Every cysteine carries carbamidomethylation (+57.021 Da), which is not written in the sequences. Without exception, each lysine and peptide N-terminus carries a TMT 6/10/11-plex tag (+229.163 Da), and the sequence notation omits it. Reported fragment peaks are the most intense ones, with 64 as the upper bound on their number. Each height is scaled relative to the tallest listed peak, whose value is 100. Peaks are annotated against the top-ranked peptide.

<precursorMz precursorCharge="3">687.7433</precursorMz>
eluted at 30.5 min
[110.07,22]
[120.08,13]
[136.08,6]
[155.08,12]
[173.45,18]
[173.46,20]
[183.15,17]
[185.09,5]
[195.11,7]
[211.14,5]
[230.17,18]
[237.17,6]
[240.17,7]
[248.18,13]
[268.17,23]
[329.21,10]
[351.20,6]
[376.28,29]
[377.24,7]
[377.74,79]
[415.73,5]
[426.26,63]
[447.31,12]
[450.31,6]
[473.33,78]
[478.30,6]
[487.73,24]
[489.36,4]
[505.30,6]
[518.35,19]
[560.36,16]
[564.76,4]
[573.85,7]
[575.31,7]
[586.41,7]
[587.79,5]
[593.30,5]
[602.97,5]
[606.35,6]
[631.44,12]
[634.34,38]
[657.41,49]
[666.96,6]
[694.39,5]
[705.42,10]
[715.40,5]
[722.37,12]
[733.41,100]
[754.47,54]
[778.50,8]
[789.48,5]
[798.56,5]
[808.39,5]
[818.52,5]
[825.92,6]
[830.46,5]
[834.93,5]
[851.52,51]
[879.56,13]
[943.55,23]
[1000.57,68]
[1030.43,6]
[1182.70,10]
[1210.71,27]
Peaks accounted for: 733.41 b4 | 377.74 y5²⁺ | 473.33 y2 | 1000.57 b7 | 426.26 y6²⁺ | 754.47 y5 | 851.52 y6 | 657.41 y4 | 634.34 b3 | 376.28 y1 | 1210.71 b9 | 268.17 internal-PLG | 943.55 b6 | 230.17 whole tag | 183.15 internal-PL-CO | 560.36 y3 | 120.08 imm F | 155.08 internal-GP | 329.21 y4²⁺ | 1182.70 a9 | 705.42 a4 | 195.11 internal-PP | 377.24 b1 | 478.30 internal-PLGPL | 505.30 b2 | 237.17 y2²⁺ | 606.35 a3 | 830.46 b5 | 211.14 internal-PL | 185.09 internal-PS | 715.40 b4-H2O
Match: FQEVPLGPLPPPSPK, confident
Mods: only the fixed ones; Chemical formula: C93[13C]8H159N19[15N]2O24; Calculated monoisotopic mass: 2060.2076 Da; Precursor error: +0.2 ppm; Protein match: Beta-galactosidase-1-like protein (GLB1L, Q6UWU2); Taxon: Homo sapiens; Precursor neutral mass: 2060.208 Da; Residues the ladder does not order: P8-L9

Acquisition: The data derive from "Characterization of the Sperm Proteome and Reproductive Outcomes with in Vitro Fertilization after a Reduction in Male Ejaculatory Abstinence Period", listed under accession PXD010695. Sampled organism(s): Homo sapiens. Sample details: material: sperm from semen; clinical group: normal. Peptides were generated by digestion with trypsin. MS2 spectra: HCD, acquired on Orbitrap Fusion.